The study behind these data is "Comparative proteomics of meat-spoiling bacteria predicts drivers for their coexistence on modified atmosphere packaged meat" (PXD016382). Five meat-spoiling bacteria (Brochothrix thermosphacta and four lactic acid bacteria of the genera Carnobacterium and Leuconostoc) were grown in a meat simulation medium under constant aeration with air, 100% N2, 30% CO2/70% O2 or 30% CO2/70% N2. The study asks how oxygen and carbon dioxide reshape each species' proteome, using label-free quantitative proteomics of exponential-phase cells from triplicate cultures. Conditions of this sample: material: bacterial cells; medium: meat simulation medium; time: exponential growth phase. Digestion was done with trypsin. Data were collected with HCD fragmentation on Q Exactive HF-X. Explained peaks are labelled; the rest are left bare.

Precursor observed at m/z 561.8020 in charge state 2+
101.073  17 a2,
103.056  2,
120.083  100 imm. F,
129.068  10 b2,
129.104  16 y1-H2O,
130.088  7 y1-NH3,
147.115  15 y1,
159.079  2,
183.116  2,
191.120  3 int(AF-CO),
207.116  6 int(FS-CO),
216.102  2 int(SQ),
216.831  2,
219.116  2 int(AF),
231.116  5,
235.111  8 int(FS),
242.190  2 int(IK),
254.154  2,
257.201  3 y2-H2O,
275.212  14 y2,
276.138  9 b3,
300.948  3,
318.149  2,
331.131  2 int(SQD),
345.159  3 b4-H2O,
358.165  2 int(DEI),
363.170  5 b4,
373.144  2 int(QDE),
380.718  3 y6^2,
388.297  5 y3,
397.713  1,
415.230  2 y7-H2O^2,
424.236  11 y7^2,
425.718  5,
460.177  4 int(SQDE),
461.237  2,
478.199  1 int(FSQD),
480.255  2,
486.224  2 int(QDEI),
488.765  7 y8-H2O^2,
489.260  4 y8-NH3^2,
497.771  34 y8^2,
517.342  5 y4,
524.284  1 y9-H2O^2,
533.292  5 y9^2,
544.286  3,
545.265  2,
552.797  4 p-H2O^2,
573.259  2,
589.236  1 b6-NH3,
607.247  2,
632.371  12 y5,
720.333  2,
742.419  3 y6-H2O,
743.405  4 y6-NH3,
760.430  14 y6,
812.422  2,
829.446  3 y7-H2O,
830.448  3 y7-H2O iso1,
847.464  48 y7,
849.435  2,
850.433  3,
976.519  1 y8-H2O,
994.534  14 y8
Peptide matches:
1. GAFSQDEIKK 99%
Formula: C49H79N13O17; Calculated mass: 1121.5717 Da; Mass error: +15.8 ppm; Explained intensity: 90%; Backbone bonds with an ion: 9 of 9; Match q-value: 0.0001; Measured neutral mass: 1121.589 Da; Order taken from the database: none